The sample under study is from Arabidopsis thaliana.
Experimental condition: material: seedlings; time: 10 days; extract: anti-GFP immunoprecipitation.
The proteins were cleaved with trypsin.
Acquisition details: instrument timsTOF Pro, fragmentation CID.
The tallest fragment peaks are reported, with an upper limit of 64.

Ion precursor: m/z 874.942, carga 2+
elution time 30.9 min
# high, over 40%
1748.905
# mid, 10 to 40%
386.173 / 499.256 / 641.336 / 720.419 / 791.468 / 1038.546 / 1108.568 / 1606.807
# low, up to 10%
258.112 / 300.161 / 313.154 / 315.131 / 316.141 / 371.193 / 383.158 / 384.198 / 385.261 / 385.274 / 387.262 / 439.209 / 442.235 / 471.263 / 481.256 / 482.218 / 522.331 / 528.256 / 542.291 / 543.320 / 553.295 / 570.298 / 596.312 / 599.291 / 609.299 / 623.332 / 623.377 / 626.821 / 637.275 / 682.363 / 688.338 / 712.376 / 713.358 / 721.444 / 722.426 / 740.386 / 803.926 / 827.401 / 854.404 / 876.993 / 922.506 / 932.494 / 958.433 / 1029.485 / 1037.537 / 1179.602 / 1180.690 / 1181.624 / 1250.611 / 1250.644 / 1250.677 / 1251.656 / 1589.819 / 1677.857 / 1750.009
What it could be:
1) AAQDIAAADMAPTHPIR - 0.99
Theoretical neutral mass: 1747.8676 Da | Matched intensity: 75% | Backbone bonds with an ion: 13 of 16 | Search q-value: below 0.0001 | Organism: Arabidopsis thaliana | Order taken from the database: Q3-D4, P15-R17
What each peak is: int(AAD) 258.112, int(DIA) 300.161, y3 385.261, b4 386.173, a5 471.263, b5-18 481.256, b5 499.256, y4 522.331, b6 570.298, b7-18 623.332, y5 623.377, b7 641.336, y13^2+ 682.363, b8 712.376, y6 720.419, y7 791.468, y15^2+ 803.926, b9 827.401, y8 922.506, b10 958.433, b11 1029.485, y9 1037.537, y10 1108.568, y11 1179.602, y12 1250.644, y12 isotope 1251.656, y15-17 1589.819, y15 1606.807, y16 1677.857, precursor 1748.905